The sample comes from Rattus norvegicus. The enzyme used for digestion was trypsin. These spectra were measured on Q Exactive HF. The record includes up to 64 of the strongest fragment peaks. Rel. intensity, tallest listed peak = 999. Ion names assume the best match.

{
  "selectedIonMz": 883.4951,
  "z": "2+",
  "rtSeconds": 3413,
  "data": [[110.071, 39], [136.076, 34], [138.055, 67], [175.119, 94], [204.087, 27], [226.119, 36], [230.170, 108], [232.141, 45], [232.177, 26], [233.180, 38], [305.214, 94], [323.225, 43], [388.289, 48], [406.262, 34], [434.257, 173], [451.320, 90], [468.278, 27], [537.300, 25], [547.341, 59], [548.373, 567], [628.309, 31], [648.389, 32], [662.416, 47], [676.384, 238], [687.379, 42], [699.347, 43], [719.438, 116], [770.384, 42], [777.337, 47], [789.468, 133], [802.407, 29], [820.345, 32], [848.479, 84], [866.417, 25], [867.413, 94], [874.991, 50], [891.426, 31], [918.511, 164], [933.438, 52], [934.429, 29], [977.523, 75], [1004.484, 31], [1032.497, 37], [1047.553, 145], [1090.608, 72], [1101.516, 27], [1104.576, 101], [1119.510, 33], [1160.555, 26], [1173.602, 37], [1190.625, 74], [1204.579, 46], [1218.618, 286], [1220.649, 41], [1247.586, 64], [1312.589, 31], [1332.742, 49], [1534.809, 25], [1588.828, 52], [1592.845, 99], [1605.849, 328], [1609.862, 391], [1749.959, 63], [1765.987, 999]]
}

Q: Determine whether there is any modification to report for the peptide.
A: Yes, the peptide carries a TMTpro tag on the N-terminus and a TMTpro tag on K10.

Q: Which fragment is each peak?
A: 305.214 is cleaved tag | 406.262 is a1 | 434.257 is b1 | 451.320 is y1 | 547.341 is b2 | 548.373 is y2 | 648.389 is a3 | 662.416 is y3 | 676.384 is b3 | 719.438 is y4 | 789.468 is b4 | 848.479 is y5 | 918.511 is b5 | 977.523 is y6 | 1047.553 is b6 | 1090.608 is y7 | 1104.576 is b7 | 1190.625 is a8 | 1218.618 is b8 | 1332.742 is y9 | 1765.987 is p

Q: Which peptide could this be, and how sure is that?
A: [TMTpro]-ELELEEGNPK[TMTpro] 0.99

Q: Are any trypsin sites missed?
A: None were missed.

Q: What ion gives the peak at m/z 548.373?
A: The annotation at m/z 548.373 is y2, which stands for the last 2 residues (PK), charge 1+.